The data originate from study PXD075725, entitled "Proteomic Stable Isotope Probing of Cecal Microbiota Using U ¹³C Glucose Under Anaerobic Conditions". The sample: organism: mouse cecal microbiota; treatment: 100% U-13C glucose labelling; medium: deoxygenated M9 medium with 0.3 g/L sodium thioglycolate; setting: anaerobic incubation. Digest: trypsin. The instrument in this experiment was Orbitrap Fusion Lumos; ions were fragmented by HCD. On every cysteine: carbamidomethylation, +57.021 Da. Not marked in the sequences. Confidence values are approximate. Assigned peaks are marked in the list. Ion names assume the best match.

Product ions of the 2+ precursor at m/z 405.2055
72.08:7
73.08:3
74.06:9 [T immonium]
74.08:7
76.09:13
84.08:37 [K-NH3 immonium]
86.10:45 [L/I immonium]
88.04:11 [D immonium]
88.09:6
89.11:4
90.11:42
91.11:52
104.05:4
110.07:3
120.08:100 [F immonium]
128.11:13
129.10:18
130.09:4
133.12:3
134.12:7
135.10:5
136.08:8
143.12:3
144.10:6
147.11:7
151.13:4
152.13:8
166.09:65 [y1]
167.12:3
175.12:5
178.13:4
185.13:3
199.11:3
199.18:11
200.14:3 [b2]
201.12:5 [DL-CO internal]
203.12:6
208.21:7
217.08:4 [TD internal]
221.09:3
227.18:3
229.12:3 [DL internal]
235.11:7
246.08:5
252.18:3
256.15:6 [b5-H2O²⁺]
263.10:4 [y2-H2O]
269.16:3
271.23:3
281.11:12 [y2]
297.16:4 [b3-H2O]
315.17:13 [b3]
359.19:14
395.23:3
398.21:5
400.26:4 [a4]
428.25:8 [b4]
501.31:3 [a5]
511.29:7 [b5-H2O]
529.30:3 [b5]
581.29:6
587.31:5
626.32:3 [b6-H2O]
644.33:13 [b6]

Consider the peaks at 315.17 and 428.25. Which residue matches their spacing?
Difference 113.08, in line with leucine or isoleucine (L/I) (residue mass 113.08).

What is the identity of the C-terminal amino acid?
The residue is phenylalanine (F).

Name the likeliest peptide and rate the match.
KADLTDF, 95%

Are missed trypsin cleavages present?
1 skipped, after K1.

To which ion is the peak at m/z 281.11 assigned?
The signal at m/z 281.11 is annotated y2: the last 2 residues (DF), charge 1+.

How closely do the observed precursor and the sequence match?
The mass error is -0.3 ppm, as the calculated m/z is 405.2056.